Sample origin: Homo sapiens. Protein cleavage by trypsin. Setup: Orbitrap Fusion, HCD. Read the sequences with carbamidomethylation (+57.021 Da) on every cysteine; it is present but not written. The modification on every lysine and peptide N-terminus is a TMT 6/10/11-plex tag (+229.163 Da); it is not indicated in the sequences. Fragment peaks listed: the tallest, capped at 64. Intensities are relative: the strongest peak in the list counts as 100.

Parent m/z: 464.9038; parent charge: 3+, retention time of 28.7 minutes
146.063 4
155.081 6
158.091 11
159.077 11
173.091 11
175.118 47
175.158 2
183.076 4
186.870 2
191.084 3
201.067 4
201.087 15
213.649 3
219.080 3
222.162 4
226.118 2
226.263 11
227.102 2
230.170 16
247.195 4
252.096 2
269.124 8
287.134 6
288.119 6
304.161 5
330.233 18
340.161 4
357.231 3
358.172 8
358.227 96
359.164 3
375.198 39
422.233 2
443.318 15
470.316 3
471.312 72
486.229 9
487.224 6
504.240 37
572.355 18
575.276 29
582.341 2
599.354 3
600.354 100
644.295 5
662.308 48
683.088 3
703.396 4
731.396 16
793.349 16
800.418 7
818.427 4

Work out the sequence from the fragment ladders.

Taking the precursor at m/z 464.9038 with its charge of 3+, we get a neutral mass of 1391.690 Da.

Series: y; read from: C-terminus; start: water plus a proton (19.018):
y1 175.118: +156.100 = R
y2 304.161: +129.043 = E
y3 375.198: +71.037 = A
y4 504.240: +129.042 = E
y5 575.276: +71.036 = A
y6 662.308: +87.032 = S
y7 793.349: +131.041 = M
Going from the last y ion to the whole peptide (MH+): 599.35 = residues not identified by this step

b series, read from the N-terminus, starting from a proton (1.007):
b1 358.227: +357.220 = Q with the terminal +229.16
b2 471.312: +113.085 = L/I
b3 600.354: +129.042 = E
b4 731.396: +131.042 = M
b5 818.427: +87.031 = S

The peptide matched here is QLEMSAEAER; its mass is calculated as 1391.692 Da. The ladders do not distinguish L from I.

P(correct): 0.99
Assignments:
  158.091 y1-NH3
  159.077 SA internal
  173.091 AE-CO internal
  175.118 y1
  183.076 AE-H2O internal
  191.084 MS-CO internal
  201.067 MS-H2O internal
  201.087 AE internal
  219.080 MS internal
  230.170 cleaved tag
  287.134 y2-NH3
  288.119 SAE internal
  304.161 y2
  330.233 a1
  358.172 y3-NH3
  358.227 b1
  375.198 y3
  443.318 a2
  471.312 b2
  486.229 y4-H2O
  504.240 y4
  572.355 a3
  575.276 y5
  582.341 b3-H2O
  600.354 b3
  644.295 y6-H2O
  662.308 y6
  703.396 a4
  731.396 b4
  793.349 y7
  800.418 b5-H2O
  818.427 b5